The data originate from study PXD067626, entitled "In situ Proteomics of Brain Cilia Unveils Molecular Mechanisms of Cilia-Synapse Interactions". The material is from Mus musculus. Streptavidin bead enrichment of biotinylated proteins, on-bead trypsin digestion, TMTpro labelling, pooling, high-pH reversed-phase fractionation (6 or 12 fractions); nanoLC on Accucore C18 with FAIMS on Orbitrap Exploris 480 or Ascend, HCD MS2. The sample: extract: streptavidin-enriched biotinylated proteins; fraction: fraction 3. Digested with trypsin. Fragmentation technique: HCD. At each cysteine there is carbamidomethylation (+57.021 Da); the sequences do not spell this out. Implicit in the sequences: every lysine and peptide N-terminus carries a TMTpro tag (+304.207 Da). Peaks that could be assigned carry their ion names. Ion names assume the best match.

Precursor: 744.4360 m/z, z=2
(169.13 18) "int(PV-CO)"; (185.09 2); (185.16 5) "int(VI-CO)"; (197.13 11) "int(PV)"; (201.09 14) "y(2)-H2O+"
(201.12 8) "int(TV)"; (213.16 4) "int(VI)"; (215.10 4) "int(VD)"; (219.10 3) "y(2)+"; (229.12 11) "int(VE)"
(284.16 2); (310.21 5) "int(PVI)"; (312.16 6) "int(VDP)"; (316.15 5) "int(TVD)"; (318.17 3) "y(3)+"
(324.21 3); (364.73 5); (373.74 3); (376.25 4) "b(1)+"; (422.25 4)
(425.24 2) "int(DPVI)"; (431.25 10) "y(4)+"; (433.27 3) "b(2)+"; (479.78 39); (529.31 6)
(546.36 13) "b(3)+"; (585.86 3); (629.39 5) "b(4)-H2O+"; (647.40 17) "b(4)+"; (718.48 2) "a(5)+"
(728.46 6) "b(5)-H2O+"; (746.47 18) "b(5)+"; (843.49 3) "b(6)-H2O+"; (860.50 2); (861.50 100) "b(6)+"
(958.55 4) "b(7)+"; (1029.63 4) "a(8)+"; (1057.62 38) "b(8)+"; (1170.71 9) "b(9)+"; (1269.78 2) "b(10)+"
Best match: AGLTVDPVIVEA, probability 0.99
Formula: C61[13C]7H115N13[15N]2O21
Calculated mass: 1486.8568 Da
Precursor mass error: +0.5 ppm
Bonds covered: 10 of 11
Protein match: Phosphatidylinositol 4-kinase alpha (Pi4ka, E9Q3L2)
Organism: Mus musculus
Measured neutral mass: 1486.857 Da
Specificity: one end was not made by the enzyme